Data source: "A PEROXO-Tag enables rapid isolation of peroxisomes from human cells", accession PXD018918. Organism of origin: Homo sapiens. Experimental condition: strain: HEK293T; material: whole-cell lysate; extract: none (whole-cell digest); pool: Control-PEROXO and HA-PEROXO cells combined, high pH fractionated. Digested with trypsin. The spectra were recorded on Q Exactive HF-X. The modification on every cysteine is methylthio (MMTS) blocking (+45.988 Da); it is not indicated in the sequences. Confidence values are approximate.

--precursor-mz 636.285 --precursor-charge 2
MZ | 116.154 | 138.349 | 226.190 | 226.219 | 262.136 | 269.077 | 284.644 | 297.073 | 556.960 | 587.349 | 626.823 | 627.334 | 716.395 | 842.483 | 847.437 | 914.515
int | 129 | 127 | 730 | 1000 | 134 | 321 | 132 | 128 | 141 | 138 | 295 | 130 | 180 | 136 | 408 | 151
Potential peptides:
1. CFQMEEAVLR | 90%
Modified residues: only the fixed ones | Molecular formula: C53H86N14O16S3 | Protein match: Guanine nucleotide-binding protein-like 3-like protein (GNL3L, Q9NVN8) | Residues: 152-161 | Measured neutral mass: 1270.555 Da
Peak identities: 847.437 y7+ | 269.077 a2+ | 716.395 y6+ | 587.349 y5+ | 297.073 b2+